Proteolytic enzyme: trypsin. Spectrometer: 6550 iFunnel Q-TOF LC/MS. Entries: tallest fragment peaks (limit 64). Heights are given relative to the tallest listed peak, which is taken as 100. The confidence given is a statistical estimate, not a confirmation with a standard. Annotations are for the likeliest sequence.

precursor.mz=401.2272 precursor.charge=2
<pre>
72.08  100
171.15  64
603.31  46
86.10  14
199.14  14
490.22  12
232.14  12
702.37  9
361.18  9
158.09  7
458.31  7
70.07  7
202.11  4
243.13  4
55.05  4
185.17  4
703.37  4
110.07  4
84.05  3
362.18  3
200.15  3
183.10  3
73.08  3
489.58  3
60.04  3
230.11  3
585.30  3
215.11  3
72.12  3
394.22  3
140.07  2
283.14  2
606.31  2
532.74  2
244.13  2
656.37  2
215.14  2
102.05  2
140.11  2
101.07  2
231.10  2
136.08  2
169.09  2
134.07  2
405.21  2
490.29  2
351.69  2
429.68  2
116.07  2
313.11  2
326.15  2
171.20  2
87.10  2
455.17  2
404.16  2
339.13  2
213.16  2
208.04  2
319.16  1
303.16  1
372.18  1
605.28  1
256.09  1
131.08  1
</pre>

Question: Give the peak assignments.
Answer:
232.14,y2
361.18,y3
490.22,y4
603.31,y5
702.37,y6
351.69,y6²⁺
199.14,b2
158.09,y1-NH3
215.11,y2-NH3
585.30,y5-H2O
171.15,a2
185.17,int VL-CO
213.16,int VL
215.14,int LE-CO
243.13,int LE
72.08,imm(V)
86.10,imm(L/I)
102.05,imm(E)
73.08,imm(V) 13C

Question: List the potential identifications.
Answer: VVLEEGR
ID confidence: 0.98
Competing matches: none

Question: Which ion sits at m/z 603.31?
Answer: Peak m/z 603.31 -> y5: the last 5 residues (LEEGR), charge 1+.

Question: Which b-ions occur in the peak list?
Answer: b2.